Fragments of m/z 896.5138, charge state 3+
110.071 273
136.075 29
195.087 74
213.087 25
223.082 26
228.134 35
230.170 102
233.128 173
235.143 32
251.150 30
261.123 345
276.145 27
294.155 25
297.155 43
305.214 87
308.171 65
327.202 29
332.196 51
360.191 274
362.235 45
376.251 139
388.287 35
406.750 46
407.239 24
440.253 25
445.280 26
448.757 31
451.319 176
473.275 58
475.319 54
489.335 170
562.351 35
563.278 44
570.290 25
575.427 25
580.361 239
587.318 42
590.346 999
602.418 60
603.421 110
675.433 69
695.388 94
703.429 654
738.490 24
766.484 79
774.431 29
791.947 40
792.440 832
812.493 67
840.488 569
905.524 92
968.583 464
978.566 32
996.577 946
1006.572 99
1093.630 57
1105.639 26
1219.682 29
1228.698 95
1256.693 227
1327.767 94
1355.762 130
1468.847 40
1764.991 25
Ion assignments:
| m/z | ion |
|---|---|
| 451.32 | y1 |
| 580.36 | y2 |
| 695.39 | y3 |
| 792.44 | y4 |
| 905.52 | y5 |
| 1006.57 | y6 |
| 1105.64 | y7 |
| 1219.68 | y8 |
| 362.24 | b1 |
| 475.32 | b2 |
| 590.35 | b3 |
| 703.43 | b4 |
| 840.49 | b5 |
| 996.58 | b7 |
| 1093.63 | b8 |
| 1256.69 | b9 |
| 1355.76 | b10 |
| 1468.85 | b11 |
| 791.95 | b12^2 |
| 774.43 | y4-18 |
| 440.25 | b6-18^2 |
| 978.57 | b7-18 |
| 1764.99 | b14-18 |
| 562.35 | a3 |
| 675.43 | a4 |
| 812.49 | a5 |
| 968.58 | a7 |
| 1228.70 | a9 |
| 1327.77 | a10 |
| 195.09 | HG internal |
| 213.09 | PD internal |
| 228.13 | IN internal |
| 233.13 | PY-28 internal |
| 251.15 | IH internal |
| 261.12 | PY internal |
| 294.16 | HGV internal |
| 308.17 | IHG internal |
| 327.20 | VIN internal |
| 360.19 | VPY internal |
| 407.24 | IHGV internal |
| 473.28 | PYVI internal |
| 587.32 | PYVIN internal |
| 110.07 | immonium H |
| 136.08 | immonium Y |
| 305.21 | whole tag |
Possible peptides:
1. (tmtpro)-GIDIHGVPYVINVTLPDEK(tmtpro)	high, 99%
PTMs: a TMTpro tag on the N-terminus and a TMTpro tag on K19
Mass error: +0.2 ppm
Explained intensity: 88%
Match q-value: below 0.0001
Species: Mus musculus
Measured neutral mass: 2686.520 Da
Order not fixed by the main ion series: G6-V7

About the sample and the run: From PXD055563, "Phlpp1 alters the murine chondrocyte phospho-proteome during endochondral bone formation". The sample under study is from Mus musculus. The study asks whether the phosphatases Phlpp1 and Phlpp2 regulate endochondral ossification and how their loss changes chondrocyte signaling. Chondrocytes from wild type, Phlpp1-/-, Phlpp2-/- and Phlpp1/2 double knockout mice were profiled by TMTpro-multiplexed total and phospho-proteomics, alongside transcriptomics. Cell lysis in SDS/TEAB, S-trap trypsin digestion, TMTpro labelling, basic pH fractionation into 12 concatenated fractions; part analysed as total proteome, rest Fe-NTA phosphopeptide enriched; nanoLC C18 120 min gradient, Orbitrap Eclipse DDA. Recorded for this sample: material: chondrocytes; extract: total protein (unenriched); fraction: 09. The sample was digested using trypsin.